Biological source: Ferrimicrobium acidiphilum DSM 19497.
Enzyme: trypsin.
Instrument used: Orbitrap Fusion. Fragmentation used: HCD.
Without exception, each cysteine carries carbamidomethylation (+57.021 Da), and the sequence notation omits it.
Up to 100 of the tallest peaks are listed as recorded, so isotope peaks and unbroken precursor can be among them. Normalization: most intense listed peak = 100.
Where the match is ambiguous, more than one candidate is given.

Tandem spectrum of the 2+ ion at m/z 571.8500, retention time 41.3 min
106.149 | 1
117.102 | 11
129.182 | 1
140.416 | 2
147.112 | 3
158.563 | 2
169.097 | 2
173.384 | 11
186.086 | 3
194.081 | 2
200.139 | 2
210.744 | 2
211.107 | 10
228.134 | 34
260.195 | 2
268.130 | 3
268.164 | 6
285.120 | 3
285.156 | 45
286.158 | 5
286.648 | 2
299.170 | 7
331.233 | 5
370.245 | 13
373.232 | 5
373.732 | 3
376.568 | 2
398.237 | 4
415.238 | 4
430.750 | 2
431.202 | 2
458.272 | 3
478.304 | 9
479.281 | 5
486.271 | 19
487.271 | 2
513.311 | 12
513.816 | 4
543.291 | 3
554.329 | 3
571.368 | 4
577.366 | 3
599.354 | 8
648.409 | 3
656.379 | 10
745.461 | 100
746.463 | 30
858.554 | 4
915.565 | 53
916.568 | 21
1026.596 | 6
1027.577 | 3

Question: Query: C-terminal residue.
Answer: K, lysine.

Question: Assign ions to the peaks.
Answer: 745.461 [y7] | 915.565 [y9] | 285.156 [b3] | 228.134 [b2] | 746.463 [y7 isotope] | 916.568 [y9 isotope] | 486.271 [internal PAVFA] | 370.245 [a4] | 211.107 [b2-NH3] | 478.304 [y4] | 599.354 [internal PAVFAI] | 299.170 [internal QGI] | 1026.596 [y10-NH3] | 268.164 [internal GIP] | 373.232 [y7 2+] | 286.158 [b3 isotope] | 331.233 [y3] | 398.237 [b4] | 858.554 [y8] | 577.366 [y5] | 268.130 [b3-NH3] | 147.112 [y1] | 648.409 [y6] | 186.086 [internal QG] | 373.732 [y7 2+ isotope] | 260.195 [y2] | 487.271 [internal PAVFA isotope] | 169.097 [internal PA] | 200.139 [a2]

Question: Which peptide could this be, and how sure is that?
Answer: VQGIPAVFAIK
Probability: 99%

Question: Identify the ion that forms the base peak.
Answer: m/z 745.461 represents y7, namely the last 7 residues (PAVFAIK), charge 1+.

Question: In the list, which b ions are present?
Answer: b2, b3 and b4.